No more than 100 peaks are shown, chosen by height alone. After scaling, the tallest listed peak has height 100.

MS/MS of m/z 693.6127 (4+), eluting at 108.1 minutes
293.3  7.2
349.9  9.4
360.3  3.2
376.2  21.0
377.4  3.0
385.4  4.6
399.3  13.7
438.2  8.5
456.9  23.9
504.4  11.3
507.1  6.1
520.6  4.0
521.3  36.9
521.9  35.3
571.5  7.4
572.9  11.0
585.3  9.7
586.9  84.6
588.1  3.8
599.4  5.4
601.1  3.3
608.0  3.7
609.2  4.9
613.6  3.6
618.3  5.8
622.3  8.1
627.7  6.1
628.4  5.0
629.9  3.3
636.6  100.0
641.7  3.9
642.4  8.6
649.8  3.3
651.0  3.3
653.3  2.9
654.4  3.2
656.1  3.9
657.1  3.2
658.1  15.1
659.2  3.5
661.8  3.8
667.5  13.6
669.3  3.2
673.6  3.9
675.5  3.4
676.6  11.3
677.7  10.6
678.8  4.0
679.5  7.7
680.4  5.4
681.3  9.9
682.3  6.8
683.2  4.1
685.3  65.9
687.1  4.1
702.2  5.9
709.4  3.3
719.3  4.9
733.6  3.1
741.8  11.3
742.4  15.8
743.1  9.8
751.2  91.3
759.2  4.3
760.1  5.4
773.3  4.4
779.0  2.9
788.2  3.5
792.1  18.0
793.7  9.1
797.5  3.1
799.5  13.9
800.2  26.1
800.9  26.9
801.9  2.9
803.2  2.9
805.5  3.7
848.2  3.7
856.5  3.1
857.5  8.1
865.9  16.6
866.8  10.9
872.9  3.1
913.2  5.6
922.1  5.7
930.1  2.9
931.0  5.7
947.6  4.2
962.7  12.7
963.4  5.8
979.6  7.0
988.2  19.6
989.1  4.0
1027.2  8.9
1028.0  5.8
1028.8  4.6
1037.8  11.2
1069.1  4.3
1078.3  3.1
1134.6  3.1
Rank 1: [+229.1629]-AHFLVDEMVMN[+0.9840]GHIVETNQK[+229.1629]
How sure: probable, 95%
Next best: none close
Mods: a TMT 6/10/11-plex tag on the N-terminus, deamidation on N11 and a TMT 6/10/11-plex tag on K20 | Calculated monoisotopic mass: 2770.4188 Da | Precursor mass error: +1.0 ppm | Matched intensity: 52% | Species: Paratrimastix pyriformis | Residues the ladder does not order: A1-H2, M10-I14
Fragment ions: 349.9 is b4^2+, 376.2 is y1, 399.3 is b5^2+, 438.2 is b2, 456.9 is b6^2+, 504.4 is y2, 521.3 is b7^2+, 585.3 is b3, 586.9 is b8^2+, 618.3 is y3, 636.6 is b9^2+, 676.6 is y10-H2O^2+, 685.3 is y10^2+ or b16^3+, 751.2 is y11^2+, 797.5 is b5, 865.9 is y13^2+, 947.6 is y6, 962.7 is b15^2+, 988.2 is y15^2+, 1027.2 is b16^2+, 1037.8 is y16^2+

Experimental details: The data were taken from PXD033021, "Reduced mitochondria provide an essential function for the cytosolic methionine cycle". This one is from Paratrimastix pyriformis. Experimental condition: material: cells; tmt channels: differential centrifugation subcellular fractions (LOPIT). The peptides result from digestion with trypsin. Fragment spectra were generated by CID and measured on Orbitrap Fusion. Fragments were measured at unit resolution, so match them within 0.5 m/z.